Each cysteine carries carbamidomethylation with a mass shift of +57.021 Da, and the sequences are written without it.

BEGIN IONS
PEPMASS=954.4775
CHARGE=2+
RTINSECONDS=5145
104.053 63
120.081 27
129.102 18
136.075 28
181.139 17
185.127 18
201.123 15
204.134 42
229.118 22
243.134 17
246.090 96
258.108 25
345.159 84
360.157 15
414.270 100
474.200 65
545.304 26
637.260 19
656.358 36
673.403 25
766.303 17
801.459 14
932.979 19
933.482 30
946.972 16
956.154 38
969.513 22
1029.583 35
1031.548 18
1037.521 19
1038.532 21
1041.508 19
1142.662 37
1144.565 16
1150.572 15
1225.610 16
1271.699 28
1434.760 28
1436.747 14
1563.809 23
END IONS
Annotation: 414.27 [y4]; 246.09 [b2]; 345.16 [b3]; 474.20 [b4]; 104.05 [immonium M]; 204.13 [y2]; 1142.66 [y10]; 1029.58 [y9]; 136.08 [immonium Y]; 1434.76 [y12]; 1271.70 [y11]; 545.30 [y5]; 673.40 [y6]; 1563.81 [y13]; 229.12 [internal VE]; 637.26 [b5]; 129.10 [y1-H2O]; 766.30 [b6]; 243.13 [internal EI]; 360.16 [internal MVE]; 201.12 [internal VE-CO]; 801.46 [y7]
Call: [Carbamyl]-AMVEYEIDLQKMPLGK (99%)
Modifications: carbamylation on the N-terminus | Calculated mass: 1906.9533 Da | Error: -6.7 ppm | Observed mass: 1906.940 Da | Residues the ladder does not order: A1-M2, D8-L9, P13-L14, G15-K16

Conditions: Organism(s): Homo sapiens. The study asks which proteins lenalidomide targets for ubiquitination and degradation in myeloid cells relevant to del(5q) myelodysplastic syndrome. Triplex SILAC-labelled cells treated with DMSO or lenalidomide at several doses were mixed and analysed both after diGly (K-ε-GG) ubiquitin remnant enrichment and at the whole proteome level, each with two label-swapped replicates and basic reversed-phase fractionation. Recorded for this sample: extract: whole proteome; method: triplex SILAC (light/medium/heavy), basic reversed-phase fractionation, Q Exactive; silac mix: light lenalidomide 1 uM, medium lenalidomide 10 uM, heavy DMSO; fraction: 12. Digest: trypsin. Fragmented by HCD.